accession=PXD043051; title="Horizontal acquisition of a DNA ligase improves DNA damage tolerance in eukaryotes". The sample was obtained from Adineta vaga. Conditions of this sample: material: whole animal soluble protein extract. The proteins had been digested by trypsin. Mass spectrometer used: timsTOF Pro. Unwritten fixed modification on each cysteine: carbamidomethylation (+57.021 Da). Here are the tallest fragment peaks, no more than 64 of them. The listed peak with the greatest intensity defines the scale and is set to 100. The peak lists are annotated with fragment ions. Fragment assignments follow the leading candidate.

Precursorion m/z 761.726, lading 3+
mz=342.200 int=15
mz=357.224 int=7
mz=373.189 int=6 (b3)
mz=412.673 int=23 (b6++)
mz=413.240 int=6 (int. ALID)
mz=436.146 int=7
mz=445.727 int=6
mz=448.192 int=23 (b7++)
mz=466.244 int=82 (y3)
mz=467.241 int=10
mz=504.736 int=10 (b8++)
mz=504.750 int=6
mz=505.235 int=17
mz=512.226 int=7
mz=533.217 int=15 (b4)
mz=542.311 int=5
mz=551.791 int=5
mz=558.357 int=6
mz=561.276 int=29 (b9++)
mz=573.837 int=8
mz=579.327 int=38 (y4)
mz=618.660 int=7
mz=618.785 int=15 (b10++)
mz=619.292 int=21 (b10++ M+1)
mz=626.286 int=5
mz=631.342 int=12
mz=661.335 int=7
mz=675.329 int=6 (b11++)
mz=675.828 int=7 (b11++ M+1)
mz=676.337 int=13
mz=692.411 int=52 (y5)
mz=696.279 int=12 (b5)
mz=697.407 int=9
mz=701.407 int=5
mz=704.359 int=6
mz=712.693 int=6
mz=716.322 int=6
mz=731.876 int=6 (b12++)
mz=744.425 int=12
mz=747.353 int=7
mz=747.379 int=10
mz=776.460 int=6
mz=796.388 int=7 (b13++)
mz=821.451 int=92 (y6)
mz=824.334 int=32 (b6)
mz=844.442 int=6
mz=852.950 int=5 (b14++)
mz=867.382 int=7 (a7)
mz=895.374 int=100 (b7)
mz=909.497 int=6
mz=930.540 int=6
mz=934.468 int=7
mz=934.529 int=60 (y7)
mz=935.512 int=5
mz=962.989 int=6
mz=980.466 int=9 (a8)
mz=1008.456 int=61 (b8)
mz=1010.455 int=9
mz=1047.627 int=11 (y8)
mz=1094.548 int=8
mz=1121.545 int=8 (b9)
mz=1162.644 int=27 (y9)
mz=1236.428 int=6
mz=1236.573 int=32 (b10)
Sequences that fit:
  RSECYQALIDILELLYQR [0.90]
Modified residues: only the fixed ones
Monoisotopic mass: 2282.1729 Da
Backbone bonds with an ion: 13 of 17
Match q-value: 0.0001
Order not fixed by the main ion series: R1-E3, Y16-R18